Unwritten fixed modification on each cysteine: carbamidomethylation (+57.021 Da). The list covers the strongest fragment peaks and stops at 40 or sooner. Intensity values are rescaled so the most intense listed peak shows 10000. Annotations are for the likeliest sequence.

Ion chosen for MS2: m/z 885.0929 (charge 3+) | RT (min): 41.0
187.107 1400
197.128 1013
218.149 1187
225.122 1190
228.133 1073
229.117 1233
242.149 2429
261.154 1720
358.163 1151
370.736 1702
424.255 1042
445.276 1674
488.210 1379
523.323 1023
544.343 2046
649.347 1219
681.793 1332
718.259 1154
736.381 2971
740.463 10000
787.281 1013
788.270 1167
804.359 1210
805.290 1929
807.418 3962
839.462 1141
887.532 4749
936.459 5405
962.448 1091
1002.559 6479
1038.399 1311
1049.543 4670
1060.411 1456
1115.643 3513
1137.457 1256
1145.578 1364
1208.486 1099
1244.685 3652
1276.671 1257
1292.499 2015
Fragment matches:
- 187.107: y2-NH3
- 261.154: y3
- 805.290: b8-H2O
- 1038.399: b11
- 1137.457: b12
- 1208.486: b13
Peptide call: TDSEGGFESGAVAAANLLEASNTTVGGK - toss-up, 60%
Measured neutral mass: 2652.257 Da

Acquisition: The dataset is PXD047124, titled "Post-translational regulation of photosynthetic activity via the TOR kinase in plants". Source species: Nicotiana benthamiana. Experimental condition: material: leaf; treatment: biotin labelling; time: 30 min; extract: streptavidin enrichment of biotinylated proteins. Protein digestion was performed with trypsin. The fragmentation method was HCD, and the measurements were made on Q Exactive.